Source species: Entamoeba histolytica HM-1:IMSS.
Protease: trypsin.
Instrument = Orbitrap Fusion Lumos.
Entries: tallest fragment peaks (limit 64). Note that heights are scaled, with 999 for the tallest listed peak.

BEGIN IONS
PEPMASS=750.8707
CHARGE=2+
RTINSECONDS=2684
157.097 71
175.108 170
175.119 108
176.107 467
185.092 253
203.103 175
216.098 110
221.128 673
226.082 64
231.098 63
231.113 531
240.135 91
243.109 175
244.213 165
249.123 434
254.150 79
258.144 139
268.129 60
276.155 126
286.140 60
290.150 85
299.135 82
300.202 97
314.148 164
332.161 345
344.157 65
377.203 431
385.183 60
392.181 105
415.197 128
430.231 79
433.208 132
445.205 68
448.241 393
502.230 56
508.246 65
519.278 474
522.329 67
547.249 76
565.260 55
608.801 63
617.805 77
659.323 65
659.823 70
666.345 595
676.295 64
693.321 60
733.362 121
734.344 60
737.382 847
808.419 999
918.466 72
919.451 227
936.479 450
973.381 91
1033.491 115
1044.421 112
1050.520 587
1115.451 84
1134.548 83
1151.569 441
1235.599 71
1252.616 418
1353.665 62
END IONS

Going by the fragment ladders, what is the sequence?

With a charge of 2+, the precursor at m/z 750.8707 amounts to 1499.727 Da as a neutral molecule.

y series, C-terminal residue first, counted from water plus a proton (19.018):
y2 276.155: +257.137 = perhaps E + K, or R + T (order unknown)
y3 377.203: +101.048 = T
y4 448.241: +71.038 = A
y5 519.278: +71.037 = A
y6 666.345: +147.067 = F
y7 737.382: +71.037 = A
y8 808.419: +71.037 = A
y9 936.479: +128.060 = Q
y10 1050.520: +114.041 = N
y11 1151.569: +101.049 = T
y12 1252.616: +101.047 = T
y13 1353.665: +101.049 = T
From the final y ion to the full peptide (MH+): 147.07 = F

b ladder, read from the N-terminal end, beginning with a proton (1.007):
b2 249.123: +248.116 = perhaps F + T (order unknown)
b ion 565.260: +316.137 = perhaps C(+57.02) + R (order unknown)
b ion 693.321: +128.061 = Q

Reading, N- to C-terminus: FTTTNQAAFAAT[257.137] (unresolved stretches are given as masses).

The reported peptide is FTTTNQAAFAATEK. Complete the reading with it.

- EK: calculated 257.138, observed 257.137
Calculated mass 1499.726 Da; observed 1499.727 Da.

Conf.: very high
Assignments: 276.155: y2, 377.203: y3, 448.241: y4, 519.278: y5, 666.345: y6, 737.382: y7, 808.419: y8, 936.479: y9, 1050.520: y10, 1151.569: y11, 1252.616: y12, 1353.665: y13, 249.123: b2, 565.260: b5, 693.321: b6, 258.144: y2-H2O, 430.231: y4-H2O, 918.466: y9-H2O, 919.451: y9-NH3, 1033.491: y10-NH3, 1134.548: y11-NH3, 1235.599: y12-NH3, 617.805: y12-H2O 2+, 231.113: b2-H2O, 332.161: b3-H2O, 433.208: b4-H2O, 547.249: b5-H2O, 676.295: b6-NH3, 221.128: a2, 175.108: int. TT-CO, 185.092: int. TT-H2O, 203.103: int. TT, 216.098: int. TN, 231.098: int. TE, 243.109: int. NQ, 290.150: int. AAF, 314.148: int. NQA, 344.157: int. TNQ, 385.183: int. NQAA, 415.197: int. TNQA, 445.205: int. TTNQ